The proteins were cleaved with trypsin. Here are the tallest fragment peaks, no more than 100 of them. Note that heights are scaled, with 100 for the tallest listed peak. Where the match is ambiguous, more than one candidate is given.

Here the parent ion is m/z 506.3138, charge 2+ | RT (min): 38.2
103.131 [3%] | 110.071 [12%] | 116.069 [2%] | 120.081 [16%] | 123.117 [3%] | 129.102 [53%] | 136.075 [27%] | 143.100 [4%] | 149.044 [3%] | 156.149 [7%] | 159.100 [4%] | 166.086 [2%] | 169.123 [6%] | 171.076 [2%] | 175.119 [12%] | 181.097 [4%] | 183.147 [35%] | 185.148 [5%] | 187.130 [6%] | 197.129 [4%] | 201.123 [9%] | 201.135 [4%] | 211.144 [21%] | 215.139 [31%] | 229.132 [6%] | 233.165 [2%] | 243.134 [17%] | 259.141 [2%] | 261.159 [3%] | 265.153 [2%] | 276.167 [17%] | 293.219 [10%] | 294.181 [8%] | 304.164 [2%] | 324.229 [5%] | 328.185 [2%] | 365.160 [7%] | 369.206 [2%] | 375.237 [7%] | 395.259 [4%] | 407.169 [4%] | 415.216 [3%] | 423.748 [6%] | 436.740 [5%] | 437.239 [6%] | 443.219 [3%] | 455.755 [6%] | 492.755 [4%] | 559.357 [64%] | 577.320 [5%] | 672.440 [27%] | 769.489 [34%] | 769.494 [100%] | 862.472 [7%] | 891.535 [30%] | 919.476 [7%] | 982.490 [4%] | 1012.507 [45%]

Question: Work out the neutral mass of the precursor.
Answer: By the relation M = (m/z − 1.00728) × 2, M is 1010.613 Da.

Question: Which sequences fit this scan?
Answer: IEPLLAVTR (0.99)

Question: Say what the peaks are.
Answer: [(175.12, "y1"), (215.14, "a2"), (243.13, "b2"), (259.14, "y2-NH3"), (276.17, "y2"), (324.23, "int. PLL"), (375.24, "y3"), (559.36, "y5"), (672.44, "y6"), (769.49, "y7")]

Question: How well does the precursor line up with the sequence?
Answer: Computed m/z 506.3135, giving +0.6 ppm error.

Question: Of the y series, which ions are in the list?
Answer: y1, y2, y3, y5, y6 and y7.

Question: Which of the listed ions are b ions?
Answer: b2.

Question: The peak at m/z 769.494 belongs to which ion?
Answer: You are looking at y7 at m/z 769.494, which corresponds to the last 7 residues (PLLAVTR), charge 1+.